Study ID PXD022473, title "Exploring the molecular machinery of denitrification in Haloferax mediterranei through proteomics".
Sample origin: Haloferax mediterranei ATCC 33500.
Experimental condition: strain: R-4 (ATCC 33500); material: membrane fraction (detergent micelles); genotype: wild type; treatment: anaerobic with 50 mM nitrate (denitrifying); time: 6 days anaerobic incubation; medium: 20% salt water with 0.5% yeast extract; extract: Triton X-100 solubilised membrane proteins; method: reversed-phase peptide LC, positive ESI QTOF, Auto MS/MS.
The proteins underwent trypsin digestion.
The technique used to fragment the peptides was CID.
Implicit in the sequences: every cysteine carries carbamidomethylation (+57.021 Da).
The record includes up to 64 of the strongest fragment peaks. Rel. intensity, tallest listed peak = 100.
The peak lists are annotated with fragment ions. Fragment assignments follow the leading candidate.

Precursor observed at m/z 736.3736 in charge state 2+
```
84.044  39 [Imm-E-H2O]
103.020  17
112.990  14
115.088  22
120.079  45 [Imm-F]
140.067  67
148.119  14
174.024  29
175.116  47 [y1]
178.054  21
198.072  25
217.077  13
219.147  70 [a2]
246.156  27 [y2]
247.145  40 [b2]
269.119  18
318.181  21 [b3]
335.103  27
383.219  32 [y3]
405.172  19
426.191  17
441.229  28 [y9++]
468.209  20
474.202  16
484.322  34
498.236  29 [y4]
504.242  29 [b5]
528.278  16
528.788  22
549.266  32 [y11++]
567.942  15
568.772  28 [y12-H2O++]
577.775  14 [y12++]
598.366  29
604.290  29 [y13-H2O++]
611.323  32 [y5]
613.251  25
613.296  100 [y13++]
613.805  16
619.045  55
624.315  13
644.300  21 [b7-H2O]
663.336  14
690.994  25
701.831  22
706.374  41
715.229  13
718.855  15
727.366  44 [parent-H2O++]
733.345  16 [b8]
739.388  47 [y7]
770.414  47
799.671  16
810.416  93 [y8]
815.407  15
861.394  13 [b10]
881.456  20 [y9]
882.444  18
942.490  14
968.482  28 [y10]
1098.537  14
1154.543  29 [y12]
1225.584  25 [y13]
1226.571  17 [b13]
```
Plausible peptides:
#1 FVAGESAAGALDHAR	0.90
Monoisotopic mass: 1470.7215 Da
Mass error: +7.5 ppm
Intensity explained: 55%
Backbone bonds with an ion: 12 of 14
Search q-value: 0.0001
Organism: Haloferax mediterranei
Measured neutral mass: 1470.733 Da